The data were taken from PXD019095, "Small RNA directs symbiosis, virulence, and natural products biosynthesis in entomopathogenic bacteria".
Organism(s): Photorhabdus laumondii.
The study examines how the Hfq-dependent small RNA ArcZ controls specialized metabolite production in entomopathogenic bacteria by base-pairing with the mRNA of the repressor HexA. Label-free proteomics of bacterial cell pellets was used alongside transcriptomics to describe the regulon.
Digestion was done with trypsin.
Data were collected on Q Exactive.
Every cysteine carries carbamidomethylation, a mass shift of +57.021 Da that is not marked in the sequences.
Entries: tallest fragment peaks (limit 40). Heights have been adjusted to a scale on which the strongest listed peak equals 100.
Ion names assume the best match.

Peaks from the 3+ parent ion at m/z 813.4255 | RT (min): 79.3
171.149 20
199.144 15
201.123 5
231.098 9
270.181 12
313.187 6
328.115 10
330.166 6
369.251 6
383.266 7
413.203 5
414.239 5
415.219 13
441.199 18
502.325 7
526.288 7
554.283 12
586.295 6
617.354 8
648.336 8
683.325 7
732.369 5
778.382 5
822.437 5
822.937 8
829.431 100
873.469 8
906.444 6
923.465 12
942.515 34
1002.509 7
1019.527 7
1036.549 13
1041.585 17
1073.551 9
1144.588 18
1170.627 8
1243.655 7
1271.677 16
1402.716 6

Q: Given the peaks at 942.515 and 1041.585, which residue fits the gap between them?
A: The separation is 99.070, consistent with valine (V) at residue mass 99.068.

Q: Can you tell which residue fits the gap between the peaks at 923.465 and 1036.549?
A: Difference 113.084, in line with leucine or isoleucine (L/I) (residue mass 113.084).

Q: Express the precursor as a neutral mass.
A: By the relation M = (m/z − 1.00728) × 3, M is 2437.255 Da.

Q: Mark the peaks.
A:
y4: 502.33
y5 +D: 617.35
y7 +PD: 829.43
y7^2: 415.22
y8 +L: 942.52
y9 +V: 1041.59
y10 +E: 1170.63
y11 +T: 1271.68
y12 +M: 1402.72
y14^2 +QL: 822.44
b2 +VV: 199.14
b3 +N: 313.19
b4 +T: 414.24
b6 +YA: 648.34
b8 +FQ: 923.47
b9 +L: 1036.55
b7-NH3: 778.38
b8-NH3: 906.44
b9-NH3: 1019.53
a2: 171.15
int(TE): 231.10
int(PDD): 328.12
int(TEV): 330.17
int(LPDD): 441.20
int(PDDLI): 554.28
int(PDDLIE): 683.33
y14^2 M+1: 822.94

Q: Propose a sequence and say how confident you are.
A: VVNTYAFQLMTEVLPDDLIEK
Confidence in the match: 99%